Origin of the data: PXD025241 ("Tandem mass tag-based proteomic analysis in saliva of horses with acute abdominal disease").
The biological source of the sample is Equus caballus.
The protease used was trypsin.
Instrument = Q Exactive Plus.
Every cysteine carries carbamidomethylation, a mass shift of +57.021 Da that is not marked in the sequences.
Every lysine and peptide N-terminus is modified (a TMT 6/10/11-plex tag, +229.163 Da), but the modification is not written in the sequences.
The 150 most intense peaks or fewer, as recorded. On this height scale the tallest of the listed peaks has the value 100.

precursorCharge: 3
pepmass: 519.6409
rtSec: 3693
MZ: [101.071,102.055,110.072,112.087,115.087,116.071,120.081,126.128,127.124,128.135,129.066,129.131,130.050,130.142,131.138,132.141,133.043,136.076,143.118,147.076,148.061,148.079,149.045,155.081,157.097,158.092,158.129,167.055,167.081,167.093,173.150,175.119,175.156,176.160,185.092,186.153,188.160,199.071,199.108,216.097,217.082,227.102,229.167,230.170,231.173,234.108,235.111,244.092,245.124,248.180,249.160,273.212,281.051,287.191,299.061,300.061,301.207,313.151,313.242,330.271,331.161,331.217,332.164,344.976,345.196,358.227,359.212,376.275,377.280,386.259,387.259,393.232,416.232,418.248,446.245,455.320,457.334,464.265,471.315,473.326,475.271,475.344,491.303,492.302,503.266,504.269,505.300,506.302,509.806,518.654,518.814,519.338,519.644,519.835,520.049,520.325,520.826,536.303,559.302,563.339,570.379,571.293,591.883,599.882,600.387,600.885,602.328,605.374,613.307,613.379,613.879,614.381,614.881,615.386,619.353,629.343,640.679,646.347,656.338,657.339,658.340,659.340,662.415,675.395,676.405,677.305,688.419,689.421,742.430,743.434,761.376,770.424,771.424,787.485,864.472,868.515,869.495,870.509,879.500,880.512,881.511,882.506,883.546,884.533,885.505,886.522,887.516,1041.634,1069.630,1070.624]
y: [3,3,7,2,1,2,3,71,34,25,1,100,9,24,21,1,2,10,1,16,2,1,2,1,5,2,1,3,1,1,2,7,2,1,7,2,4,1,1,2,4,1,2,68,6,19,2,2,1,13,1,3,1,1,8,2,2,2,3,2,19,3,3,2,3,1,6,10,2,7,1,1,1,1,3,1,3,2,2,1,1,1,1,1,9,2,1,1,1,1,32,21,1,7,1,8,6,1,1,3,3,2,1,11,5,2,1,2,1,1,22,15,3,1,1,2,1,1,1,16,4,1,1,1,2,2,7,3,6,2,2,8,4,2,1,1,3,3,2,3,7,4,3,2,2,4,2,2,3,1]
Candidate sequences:
1. ESGPGLVKPSQ	0.99
PTMs: only the fixed ones
Calculated monoisotopic mass: 1555.8976 Da
Precursor error: +2.1 ppm
Bonds covered: 9 of 10
Measured neutral mass: 1555.901 Da
Termini: one end was not made by the enzyme
Order taken from the database: P4-G5
What each peak is: imm(Q) 101.071, imm(E) 102.055, reporter 126.128, reporter 127.124, reporter 128.135, y(1)-H2O+ 129.066, reporter 129.131, reporter 130.142, reporter 131.138, reporter 13C 132.141, y(1)+ 147.076, y(1)+ 13C 148.079, y(2)-H2O+ 216.097, y(2)-NH3+ 217.082, cleaved tag 230.170, cleaved tag 13C 231.173, y(2)+ 234.108, y(2)+ 13C 235.111, y(3)-H2O+ 313.151, y(3)+ 331.161, a(1)+ 331.217, y(3)+ 13C 332.164, b(1)+ 359.212, a(2)+ 418.248, b(2)+ 446.245, a(3)+ 475.271, b(3)+ 503.266, b(3)+ 13C 504.269, b(8)++ 613.879, b(8)++ 13C 614.381, b(8)++ 13C2 614.881, b(8)++ 13C3 615.386, a(5)+ 629.343, b(5)+ 657.339, b(5)+ 13C 658.340, b(5)+ 13C2 659.340, y(4)+ 688.419, y(4)+ 13C 689.421, a(6)+ 742.430, a(6)+ 13C 743.434, b(6)+ 770.424, b(6)+ 13C 771.424, y(5)+ 787.485, b(7)+ 869.495, y(6)-NH3+ 883.546